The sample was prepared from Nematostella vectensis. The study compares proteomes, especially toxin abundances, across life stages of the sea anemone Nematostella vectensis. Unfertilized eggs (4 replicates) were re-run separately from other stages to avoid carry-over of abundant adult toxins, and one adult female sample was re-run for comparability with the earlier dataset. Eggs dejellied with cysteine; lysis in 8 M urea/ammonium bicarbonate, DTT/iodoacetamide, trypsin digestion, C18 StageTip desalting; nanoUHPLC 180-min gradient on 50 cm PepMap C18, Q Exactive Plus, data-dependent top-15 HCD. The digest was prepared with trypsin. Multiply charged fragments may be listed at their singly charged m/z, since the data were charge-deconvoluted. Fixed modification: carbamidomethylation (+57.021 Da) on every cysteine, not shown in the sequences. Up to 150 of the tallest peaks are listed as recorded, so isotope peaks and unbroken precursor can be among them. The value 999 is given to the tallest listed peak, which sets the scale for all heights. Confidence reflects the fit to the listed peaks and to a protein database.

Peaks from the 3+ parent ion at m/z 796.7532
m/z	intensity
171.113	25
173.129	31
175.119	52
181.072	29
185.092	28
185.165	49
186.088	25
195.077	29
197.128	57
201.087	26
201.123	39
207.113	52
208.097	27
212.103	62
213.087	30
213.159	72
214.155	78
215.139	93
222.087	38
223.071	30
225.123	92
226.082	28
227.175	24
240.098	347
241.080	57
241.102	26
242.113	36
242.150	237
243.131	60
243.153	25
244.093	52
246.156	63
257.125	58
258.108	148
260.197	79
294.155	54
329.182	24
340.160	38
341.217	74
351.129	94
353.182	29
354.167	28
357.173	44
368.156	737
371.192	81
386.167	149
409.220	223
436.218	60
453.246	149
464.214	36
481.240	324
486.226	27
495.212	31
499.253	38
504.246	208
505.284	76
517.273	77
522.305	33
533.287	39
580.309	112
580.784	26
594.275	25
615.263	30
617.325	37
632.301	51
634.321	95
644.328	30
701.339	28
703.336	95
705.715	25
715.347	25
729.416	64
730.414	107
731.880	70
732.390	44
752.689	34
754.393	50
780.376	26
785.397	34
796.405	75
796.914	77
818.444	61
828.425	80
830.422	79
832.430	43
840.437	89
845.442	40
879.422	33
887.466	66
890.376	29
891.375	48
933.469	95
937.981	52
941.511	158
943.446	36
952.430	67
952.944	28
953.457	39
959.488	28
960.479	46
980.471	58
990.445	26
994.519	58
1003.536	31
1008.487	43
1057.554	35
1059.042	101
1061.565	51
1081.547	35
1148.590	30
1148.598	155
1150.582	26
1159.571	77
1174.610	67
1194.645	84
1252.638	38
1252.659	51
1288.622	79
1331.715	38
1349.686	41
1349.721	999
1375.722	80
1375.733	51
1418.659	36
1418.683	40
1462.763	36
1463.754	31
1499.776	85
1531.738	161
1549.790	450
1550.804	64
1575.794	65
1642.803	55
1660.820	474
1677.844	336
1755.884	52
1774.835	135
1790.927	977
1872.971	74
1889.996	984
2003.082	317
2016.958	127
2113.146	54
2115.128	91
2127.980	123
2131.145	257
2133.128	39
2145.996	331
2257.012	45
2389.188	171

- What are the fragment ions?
  171.113 int GL, 173.129 int LS-CO, 185.165 int IV-CO, 201.123 int LS, 213.159 int IV, 214.155 int QI-CO, 215.139 int IE-CO, 225.123 int IE-H2O, 226.082 int EN-H2O, 240.098 b2-H2O, 241.080 b2-NH3, 241.102 b2-H2O isotope, 242.150 int QI, 243.131 int IE, 243.153 int QI isotope, 244.093 int EN, 257.125 int QQ, 258.108 b2, 260.197 y2, 329.182 int IQS, 341.217 int QIV, 368.156 b3-H2O, 386.167 b3, 481.240 b4-H2O, 499.253 b4, 505.284 y4, 580.309 b5-H2O, 634.321 y5, 731.880 y14++, 818.444 y7, 830.422 y16-H2O++, 933.469 y8, 1057.554 y20-NH3++, 1061.565 y9, 1148.598 y10, 1375.722 y13, 1462.763 y14, 1463.754 y14 isotope, 1549.790 y15, 1550.804 y15 isotope, 1660.820 y16-NH3, 1677.844 y16, 1790.927 y17, 1872.971 y18-NH3, 1889.996 y18, 2003.082 y19, 2113.146 y20-H2O, 2131.145 y20

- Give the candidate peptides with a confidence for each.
  EQQIVIQSSGGLSKDAIENMIK
Assignment confidence: very strong

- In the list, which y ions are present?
  y2, y4, y5, y7, y8, y9, y10, y13, y14, y15, y16, y17, y18, y19 and y20.